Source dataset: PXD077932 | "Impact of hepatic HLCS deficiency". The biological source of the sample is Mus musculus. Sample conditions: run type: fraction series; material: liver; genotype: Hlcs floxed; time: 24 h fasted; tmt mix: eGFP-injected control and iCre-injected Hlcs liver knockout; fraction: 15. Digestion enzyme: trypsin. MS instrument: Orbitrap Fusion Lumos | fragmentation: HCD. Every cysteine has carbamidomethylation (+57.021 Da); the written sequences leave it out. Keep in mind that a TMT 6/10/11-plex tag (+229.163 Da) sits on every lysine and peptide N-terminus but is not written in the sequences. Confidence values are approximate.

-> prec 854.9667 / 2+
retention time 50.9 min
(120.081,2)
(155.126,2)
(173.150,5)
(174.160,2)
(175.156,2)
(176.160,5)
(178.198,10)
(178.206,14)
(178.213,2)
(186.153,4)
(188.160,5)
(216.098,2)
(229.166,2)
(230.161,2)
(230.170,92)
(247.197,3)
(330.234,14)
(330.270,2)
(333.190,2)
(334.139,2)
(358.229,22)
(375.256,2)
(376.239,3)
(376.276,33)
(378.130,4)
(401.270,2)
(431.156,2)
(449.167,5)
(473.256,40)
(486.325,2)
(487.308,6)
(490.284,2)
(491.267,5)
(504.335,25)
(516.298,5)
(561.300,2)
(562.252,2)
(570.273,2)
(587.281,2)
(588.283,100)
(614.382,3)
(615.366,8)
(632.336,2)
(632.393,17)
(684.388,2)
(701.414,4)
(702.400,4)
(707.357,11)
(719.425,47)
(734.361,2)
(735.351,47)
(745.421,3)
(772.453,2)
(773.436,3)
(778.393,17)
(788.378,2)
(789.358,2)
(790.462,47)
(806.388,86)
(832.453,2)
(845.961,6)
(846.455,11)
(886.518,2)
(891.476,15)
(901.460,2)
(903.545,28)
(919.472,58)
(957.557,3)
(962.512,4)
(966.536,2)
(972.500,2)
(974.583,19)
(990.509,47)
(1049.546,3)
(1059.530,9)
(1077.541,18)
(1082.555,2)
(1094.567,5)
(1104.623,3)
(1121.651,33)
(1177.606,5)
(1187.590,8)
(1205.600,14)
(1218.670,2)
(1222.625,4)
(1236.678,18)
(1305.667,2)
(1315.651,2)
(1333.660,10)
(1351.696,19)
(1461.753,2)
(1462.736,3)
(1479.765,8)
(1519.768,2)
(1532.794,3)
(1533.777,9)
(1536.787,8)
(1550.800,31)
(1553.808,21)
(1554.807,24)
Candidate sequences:
- QDDFALASQQK (99%)
Modified residues: only the fixed ones; Calculated mass: 1707.9197 Da; Mass error: -0.5 ppm; Intensity explained: 82%; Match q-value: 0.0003; Taxon: Mus musculus; Observed mass: 1707.919 Da; Stretches of unproven order: none
Labelled peaks: 588.28 b3+, 230.17 cleaved tag, 806.39 b5+, 919.47 b6+, 790.46 y5+, 719.43 y4+, 990.51 b7+, 735.35 b4+, 473.26 b2+, 376.28 y1+, 1121.65 y8+, 903.55 y6+, 504.34 y2+, 358.23 b1+, 1351.70 y10+, 974.58 y7+, 1236.68 y9+, 1077.54 b8+, 778.39 a5+, 632.39 y3+, 891.48 a6+, 1205.60 b9+, 330.23 a1+, 707.36 a4+, 846.46 precursor-NH3++, 1333.66 b10+, 1059.53 b8-H2O+, 615.37 y3-NH3+, 1187.59 b9-H2O+, 845.96 precursor-H2O++, 487.31 y2-NH3+, 1177.61 a9+, 449.17 internal DDFA, 378.13 internal DDF, 701.41 y4-H2O+, 702.40 y4-NH3+, 962.51 a7+, 614.38 y3-H2O+, 773.44 y5-NH3+, 1049.55 a8+, 957.56 y7-NH3+, 1104.62 y8-NH3+, 486.33 y2-H2O+, 772.45 y5-H2O+, 334.14 internal DFA, 1305.67 a10+, 886.52 y6-NH3+, 1218.67 y9-H2O+, 1315.65 b10-H2O+, 120.08 immonium F, 901.46 b6-H2O+, 216.10 internal SQ, 972.50 b7-H2O+, 789.36 b5-NH3+, 570.27 b3-H2O+, 788.38 b5-H2O+